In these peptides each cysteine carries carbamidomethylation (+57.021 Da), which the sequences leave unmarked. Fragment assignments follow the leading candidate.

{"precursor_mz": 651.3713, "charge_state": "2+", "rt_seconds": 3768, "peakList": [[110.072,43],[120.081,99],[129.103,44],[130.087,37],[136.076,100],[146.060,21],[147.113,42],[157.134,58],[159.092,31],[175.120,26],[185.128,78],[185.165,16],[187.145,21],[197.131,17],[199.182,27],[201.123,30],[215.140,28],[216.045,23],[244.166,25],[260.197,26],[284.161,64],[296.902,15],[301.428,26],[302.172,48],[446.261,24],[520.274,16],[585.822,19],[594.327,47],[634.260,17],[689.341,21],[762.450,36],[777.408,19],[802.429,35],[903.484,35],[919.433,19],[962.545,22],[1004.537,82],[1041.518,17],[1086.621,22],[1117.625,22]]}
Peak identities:
129.10  y(1)-H2O
130.09  y(1)-NH3
147.11  y(1)
157.13  a(2)
185.13  b(2)
446.26  y(4)
689.34  y(6)
802.43  y(7)
903.48  y(8)
1004.54  y(9)
1117.63  y(10)
ID: ALITTLQDIGEK
Probability: 99%
Alternatives: n/a
Elemental formula: C57H100N14O20
Calculated mass: 1300.7238 Da
Precursor error: +3.2 ppm
Share of listed intensity explained: 34%
Bond coverage: 7 of 11
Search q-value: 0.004
Protein: Tumor necrosis factor receptor superfamily member 6 (fas, A0ACD6B665)
Organism: Danio rerio
Stretches of unproven order: A1-L2, Q7-D8, I9-E11

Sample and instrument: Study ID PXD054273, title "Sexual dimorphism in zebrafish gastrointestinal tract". Organism(s): Danio rerio. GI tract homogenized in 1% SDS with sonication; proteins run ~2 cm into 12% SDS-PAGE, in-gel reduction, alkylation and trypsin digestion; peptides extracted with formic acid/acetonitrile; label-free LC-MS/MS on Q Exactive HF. Experimental condition: material: gastrointestinal tract. Digestion enzyme: trypsin. Instrument: Q Exactive HF, HCD.